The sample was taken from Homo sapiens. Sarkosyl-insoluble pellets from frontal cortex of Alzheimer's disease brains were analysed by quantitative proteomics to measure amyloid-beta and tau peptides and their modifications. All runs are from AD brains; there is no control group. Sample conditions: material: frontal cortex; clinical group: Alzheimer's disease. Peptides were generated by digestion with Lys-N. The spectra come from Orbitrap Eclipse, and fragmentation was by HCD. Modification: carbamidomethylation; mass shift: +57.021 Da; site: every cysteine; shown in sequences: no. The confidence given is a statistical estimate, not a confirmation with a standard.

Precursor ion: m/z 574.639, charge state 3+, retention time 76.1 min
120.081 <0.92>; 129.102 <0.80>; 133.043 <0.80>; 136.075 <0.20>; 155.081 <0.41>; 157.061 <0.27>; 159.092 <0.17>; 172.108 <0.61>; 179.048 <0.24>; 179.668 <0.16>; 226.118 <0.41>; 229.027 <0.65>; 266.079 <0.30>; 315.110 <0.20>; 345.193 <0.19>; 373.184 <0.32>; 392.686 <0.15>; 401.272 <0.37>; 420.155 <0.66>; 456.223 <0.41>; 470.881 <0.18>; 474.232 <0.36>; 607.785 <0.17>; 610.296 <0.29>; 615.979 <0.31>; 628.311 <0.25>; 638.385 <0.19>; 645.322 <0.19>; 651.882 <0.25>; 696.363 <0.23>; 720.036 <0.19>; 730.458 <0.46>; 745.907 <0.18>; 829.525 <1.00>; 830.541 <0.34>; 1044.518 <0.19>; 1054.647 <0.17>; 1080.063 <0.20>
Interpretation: KKGVLFGVPGAFTPGCS [very likely, 90%]
Formula: C79H124N20O21S; Explained intensity: 50%; Order not fixed by the main ion series: G3-G7, P9-A11, F12-T13, P14-G15, C16-S17
Peak labels:
120.081 <0.92> <imm(F)>; 129.102 <0.80> <b2²⁺>; 133.043 <0.80> <imm(C(cam))>; 136.075 <0.20> <?>; 155.081 <0.41> <?>; 157.061 <0.27> <?>; 159.092 <0.17> <?>; 172.108 <0.61> <?>; 179.048 <0.24> <?>; 179.668 <0.16> <?>; 226.118 <0.41> <PGA internal>; 229.027 <0.65> <?>; 266.079 <0.30> <y2>; 315.110 <0.20> <PGC internal>; 345.193 <0.19> <?>; 373.184 <0.32> <PGAF internal>; 392.686 <0.15> <?>; 401.272 <0.37> <?>; 420.155 <0.66> <y4>; 456.223 <0.41> <?>; 470.881 <0.18> <?>; 474.232 <0.36> <PGAFT internal>; 607.785 <0.17> <?>; 610.296 <0.29> <?>; 615.979 <0.31> <?>; 628.311 <0.25> <?>; 638.385 <0.19> <?>; 645.322 <0.19> <?>; 651.882 <0.25> <b13²⁺>; 696.363 <0.23> <?>; 720.036 <0.19> <?>; 730.458 <0.46> <b7>; 745.907 <0.18> <?>; 829.525 <1.00> <b8>; 830.541 <0.34> <?>; 1044.518 <0.19> <?>; 1054.647 <0.17> <b11>; 1080.063 <0.20> <?>